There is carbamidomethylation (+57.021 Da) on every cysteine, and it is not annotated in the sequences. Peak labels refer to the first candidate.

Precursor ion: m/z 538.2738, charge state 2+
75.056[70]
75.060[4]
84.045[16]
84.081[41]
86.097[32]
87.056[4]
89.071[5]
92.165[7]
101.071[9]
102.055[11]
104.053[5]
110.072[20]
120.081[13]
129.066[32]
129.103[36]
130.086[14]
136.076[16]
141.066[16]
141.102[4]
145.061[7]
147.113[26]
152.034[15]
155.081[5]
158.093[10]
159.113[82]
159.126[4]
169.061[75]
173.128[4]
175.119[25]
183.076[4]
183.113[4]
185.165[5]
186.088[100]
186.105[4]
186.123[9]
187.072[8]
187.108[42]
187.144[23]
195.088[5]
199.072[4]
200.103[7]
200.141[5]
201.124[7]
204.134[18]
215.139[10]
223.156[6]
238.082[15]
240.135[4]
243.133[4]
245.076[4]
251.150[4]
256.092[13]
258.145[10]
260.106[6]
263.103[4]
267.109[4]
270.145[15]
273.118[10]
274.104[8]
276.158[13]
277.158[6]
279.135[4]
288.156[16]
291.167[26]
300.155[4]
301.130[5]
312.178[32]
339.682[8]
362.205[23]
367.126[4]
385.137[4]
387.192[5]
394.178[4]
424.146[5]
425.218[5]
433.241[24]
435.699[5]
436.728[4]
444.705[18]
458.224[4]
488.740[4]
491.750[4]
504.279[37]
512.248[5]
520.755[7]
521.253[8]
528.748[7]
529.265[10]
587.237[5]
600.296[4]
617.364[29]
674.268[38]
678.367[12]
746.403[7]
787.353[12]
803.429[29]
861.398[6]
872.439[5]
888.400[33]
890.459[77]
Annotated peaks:
147.113: y1 +K
204.134: y2 +G
291.167: y3 +S
362.205: y4 +A
433.241: y5 +A
504.279: y6 +A
617.364: y7 +L
746.403: y8 +E
803.429: y9 +G
890.459: y10 +S
186.088: b2 +GQ
273.118: b3 +S
129.103: y1-18
130.086: y1-17
186.123: y2-18
187.108: y2-17
436.728: y10-18^2
169.061: b2-17
256.092: b3-17
158.093: a2
529.265: prec-18^2
274.104: int SGE
300.155: int GEL
84.045: E-18 immonium
84.081: K-17 immonium
86.097: L/I immonium
101.071: Q immonium
102.055: E immonium
Shortlist:
- GQSGELAAASGK (near certain)
Formula: C43H74N14O18
Calculated monoisotopic mass: 1074.5306 Da
Precursor error: +2.3 ppm
Cleavages seen: 10 of 11
Protein's organism: Mus musculus
Precursor neutral mass: 1074.533 Da
Residues the ladder does not order: G1-Q2

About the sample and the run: The biological source of the sample is Mus musculus. Proteolytic enzyme: trypsin. Measured on Q Exactive (HCD).